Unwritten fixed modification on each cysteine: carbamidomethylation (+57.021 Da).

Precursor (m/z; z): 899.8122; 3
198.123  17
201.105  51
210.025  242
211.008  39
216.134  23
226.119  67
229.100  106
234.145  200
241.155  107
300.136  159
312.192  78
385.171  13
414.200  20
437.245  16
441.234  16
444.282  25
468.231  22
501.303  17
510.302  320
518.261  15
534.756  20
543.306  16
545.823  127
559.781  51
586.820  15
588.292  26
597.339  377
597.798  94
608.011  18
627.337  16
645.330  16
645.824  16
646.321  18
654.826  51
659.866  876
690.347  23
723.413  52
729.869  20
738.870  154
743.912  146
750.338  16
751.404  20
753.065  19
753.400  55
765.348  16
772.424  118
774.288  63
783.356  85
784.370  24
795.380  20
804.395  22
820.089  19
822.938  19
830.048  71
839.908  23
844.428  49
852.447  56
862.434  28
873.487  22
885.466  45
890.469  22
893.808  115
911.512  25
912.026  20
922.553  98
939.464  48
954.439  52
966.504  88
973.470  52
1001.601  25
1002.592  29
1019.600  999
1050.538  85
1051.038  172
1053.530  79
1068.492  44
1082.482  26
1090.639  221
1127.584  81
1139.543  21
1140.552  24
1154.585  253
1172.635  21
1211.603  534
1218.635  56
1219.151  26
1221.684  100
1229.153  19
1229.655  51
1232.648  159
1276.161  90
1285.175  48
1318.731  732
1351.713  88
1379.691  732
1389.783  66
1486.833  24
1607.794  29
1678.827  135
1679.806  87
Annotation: y2 at 234.145, y4 at 444.282, y5 at 501.303, y9 at 922.553, y10 at 1019.600, y10^2 at 510.302, y11 at 1090.639, y11^2 at 545.823, y12 at 1221.684, y13 at 1318.731, y13^2 at 659.866, y14 at 1389.783, y15 at 1486.833, y15^2 at 743.912, y16^2 at 772.424, y17^2 at 822.938, y22^2 at 1051.038, y25^2 at 1229.153, b2 at 241.155, b3 at 312.192, b4 at 441.234, b5 at 597.339, b7 at 751.404, b8 at 852.447, b9 at 966.504, b10 at 1053.530, b11 at 1154.585, b12 at 1211.603, b13^2 at 654.826, b14 at 1379.691, b14^2 at 690.347, b15^2 at 738.870, b16 at 1607.794, b16^2 at 804.395, b17 at 1678.827, b17^2 at 839.908, b21^2 at 1050.538, b23^2 at 1127.584, b25^2 at 1232.648, b26^2 at 1276.161, y2-18 at 216.134, y10-18 at 1001.601, y10-17 at 1002.592, b10-18^2 at 518.261, b12-17^2 at 597.798, b13-18^2 at 645.824, b13-17^2 at 646.321, b15-18^2 at 729.869, b16-18^2 at 795.380, a7 at 723.413, precursor-18^3 at 893.808, internal PM-28 at 201.105, internal GPA at 226.119, internal PM at 229.100, internal APM at 300.136, internal PAPMA at 468.231, y25^2 isotope at 1229.655
Leading candidate: (+27.99)-IVAERPGTNSTGPAPMAPPRAPGPLSK
Confidence in the match: 80%

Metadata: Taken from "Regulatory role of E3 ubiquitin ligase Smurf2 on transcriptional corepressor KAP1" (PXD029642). Sample organism: Homo sapiens. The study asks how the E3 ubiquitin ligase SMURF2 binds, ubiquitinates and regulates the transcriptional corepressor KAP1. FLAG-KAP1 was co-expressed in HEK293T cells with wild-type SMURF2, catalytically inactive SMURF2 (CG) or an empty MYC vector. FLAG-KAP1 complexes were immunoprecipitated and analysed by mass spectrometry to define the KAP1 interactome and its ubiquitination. Conditions of this sample: strain: HEK293T; material: cells; genotype: FLAG-KAP1 overexpression. Proteins were proteolysed with trypsin. Instrument = Q Exactive; fragmentation = HCD.